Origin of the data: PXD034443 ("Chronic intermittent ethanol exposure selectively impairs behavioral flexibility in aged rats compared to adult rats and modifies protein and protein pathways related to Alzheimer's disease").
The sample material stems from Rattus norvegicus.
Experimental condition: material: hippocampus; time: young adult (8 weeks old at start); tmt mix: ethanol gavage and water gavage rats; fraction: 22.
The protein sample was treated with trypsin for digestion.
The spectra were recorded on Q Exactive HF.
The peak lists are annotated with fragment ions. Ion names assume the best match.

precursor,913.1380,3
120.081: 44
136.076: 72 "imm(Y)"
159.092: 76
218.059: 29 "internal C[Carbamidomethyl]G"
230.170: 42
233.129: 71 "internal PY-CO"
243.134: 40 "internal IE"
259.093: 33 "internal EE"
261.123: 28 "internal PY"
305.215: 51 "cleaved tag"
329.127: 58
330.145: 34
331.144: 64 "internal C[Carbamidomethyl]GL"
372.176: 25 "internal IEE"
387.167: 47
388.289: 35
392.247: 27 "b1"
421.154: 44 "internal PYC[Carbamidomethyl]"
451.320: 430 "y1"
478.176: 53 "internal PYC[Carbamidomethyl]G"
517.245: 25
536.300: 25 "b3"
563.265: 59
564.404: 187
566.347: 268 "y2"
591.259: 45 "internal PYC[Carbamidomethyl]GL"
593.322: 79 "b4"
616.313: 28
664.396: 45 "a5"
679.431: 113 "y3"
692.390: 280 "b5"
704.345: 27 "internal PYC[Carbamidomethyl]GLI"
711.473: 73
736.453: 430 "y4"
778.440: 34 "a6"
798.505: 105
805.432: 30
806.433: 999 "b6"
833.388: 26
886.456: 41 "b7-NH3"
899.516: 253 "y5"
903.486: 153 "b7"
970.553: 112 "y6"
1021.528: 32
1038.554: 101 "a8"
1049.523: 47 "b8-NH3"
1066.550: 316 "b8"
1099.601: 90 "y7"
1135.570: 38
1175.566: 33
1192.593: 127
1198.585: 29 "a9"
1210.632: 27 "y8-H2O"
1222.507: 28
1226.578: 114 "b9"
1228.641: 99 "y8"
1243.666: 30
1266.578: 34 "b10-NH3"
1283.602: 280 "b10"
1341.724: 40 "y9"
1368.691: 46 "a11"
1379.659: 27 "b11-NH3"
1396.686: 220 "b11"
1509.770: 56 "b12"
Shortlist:
#1 [TMTpro]-SGSGVNPYC[Carbamidomethyl]GLIEEAYGLDK[TMTpro] (secure)
Mods: a TMTpro tag on the N-terminus, carbamidomethylation on C9 and a TMTpro tag on K20 | Calculated mass: 2736.3926 Da | Precursor error: -0.1 ppm | Intensity explained: 82% | Bonds covered: 18 of 19 | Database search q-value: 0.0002 | Species: Rattus norvegicus | Neutral mass: 2736.392 Da